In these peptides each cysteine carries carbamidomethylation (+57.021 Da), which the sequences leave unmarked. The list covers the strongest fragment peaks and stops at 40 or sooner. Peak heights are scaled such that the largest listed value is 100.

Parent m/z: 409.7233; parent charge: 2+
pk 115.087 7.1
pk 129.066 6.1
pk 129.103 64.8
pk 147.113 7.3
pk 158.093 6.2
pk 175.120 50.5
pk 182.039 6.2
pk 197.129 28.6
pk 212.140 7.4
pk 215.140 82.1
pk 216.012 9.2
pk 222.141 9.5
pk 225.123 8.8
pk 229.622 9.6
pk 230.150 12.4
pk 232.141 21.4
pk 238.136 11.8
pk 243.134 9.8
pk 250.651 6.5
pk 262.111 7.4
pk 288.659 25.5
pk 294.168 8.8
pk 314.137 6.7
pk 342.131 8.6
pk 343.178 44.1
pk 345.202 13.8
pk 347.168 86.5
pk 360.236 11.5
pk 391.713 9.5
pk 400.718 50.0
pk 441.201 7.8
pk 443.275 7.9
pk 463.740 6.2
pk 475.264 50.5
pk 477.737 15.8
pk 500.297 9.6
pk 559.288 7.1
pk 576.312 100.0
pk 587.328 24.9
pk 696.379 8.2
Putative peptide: ELTKGDR
Posterior probability: 99%
Mods: none | Molecular formula: C33H59N11O13 | Calculated mass: 817.4294 Da | Cleavages seen: 5 of 6 | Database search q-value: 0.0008 | Precursor neutral mass: 817.432 Da
Marked peaks: 576.31 y5, 347.17 y3, 215.14 a2, 475.26 y4, 175.12 y1, 400.72 p-H2O++, 288.66 y5++, 345.20 y6++, 230.15 internal TK, 238.14 y4++, 243.13 b2, 229.62 y4-NH3++, 225.12 b2-H2O, 212.14 internal TK-H2O, 559.29 y5-NH3, 158.09 y1-NH3

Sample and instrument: The protein sample was treated with trypsin for digestion. Fragment spectra were generated by HCD and measured on Orbitrap Fusion Lumos.